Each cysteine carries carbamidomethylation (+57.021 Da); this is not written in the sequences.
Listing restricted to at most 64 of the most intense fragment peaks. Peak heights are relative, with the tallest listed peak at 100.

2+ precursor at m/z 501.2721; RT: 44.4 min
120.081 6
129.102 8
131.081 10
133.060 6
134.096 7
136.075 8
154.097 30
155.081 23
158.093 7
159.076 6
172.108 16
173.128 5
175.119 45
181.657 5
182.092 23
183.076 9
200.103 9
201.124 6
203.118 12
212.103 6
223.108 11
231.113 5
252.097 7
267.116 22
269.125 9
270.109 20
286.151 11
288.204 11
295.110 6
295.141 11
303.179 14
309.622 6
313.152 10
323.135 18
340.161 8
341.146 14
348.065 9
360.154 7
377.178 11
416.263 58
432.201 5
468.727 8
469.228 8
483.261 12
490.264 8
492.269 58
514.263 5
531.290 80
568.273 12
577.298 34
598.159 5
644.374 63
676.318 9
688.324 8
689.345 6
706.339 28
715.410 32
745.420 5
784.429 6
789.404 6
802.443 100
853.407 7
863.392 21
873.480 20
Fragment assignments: {"y1": 175.12, "y2": 303.18, "y3": 416.26, "y4": 531.29, "y5": 644.37, "y6": 715.41, "y7": 802.44, "y8": 873.48, "b2": 200.10, "y1-NH3": 158.09, "y2-NH3": 286.15, "y4-NH3": 514.26, "y7-H2O": 784.43, "b2-H2O": 182.09, "b2-NH3": 183.08, "b3-H2O": 269.13, "b3-NH3": 270.11, "b4-H2O": 340.16, "b4-NH3": 341.15, "b6-H2O": 568.27, "a2": 172.11, "precursor-H2O++": 492.27, "int AS-CO": 131.08, "int AS": 159.08}
Proposed peptides:
- QASALDIQR | secure
PTMs: none | Mass error: -0.5 ppm | Matched intensity: 60% | Cleavages seen: 8 of 8 | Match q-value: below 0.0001 | Source protein: Pup--protein ligase (pafA, P9WNU7) | Protein positions: 272-280
Apparently also in the isolation window: M[+15.9949]FESLSDR/2 at m/z 500.72, with b2 295.11, y3 377.18, y4 490.26, y5 577.30, y6 706.34, y7 853.41

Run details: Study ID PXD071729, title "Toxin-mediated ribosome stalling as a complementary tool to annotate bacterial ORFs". This one is from Mycobacterium tuberculosis H37Rv. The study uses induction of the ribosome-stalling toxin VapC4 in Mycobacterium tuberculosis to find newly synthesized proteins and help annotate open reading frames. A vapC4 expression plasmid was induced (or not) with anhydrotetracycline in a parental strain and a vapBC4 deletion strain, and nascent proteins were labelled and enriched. Digest: trypsin. Source instrument: Orbitrap Eclipse.